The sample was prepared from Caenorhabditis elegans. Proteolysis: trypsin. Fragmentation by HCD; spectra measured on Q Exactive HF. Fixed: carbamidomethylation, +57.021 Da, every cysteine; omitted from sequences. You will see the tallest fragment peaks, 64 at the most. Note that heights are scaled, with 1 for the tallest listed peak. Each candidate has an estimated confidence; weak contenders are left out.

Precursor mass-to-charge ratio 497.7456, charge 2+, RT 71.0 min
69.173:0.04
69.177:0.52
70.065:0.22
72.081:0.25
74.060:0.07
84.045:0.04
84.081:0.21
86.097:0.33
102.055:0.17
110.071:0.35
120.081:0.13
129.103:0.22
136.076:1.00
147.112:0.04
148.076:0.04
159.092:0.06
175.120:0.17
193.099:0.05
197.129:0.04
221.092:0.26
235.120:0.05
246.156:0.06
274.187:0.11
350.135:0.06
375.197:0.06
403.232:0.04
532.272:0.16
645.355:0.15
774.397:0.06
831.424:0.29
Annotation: immonium V (72.081); immonium E-H2O (84.045); immonium L/I (86.097); immonium E (102.055); immonium Y (136.076); y1 (175.120); a2 (193.099); b2 (221.092); y2 (274.187); b3 (350.135); y3 (403.232); y4 (532.272); y5 (645.355); y6 (774.397); y7 (831.424)
Best hit: YGEIEEVR, probability 99%
Mods: none; Chemical formula: C43H67N11O16; Calculated monoisotopic mass: 993.4767 Da; Precursor error: -0.1 ppm; Share of listed intensity explained: 60%; Bond coverage: 7 of 7; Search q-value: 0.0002; From protein: Ras GTPase-activating protein-binding protein gtbp-1 (gtbp-1, Q21351)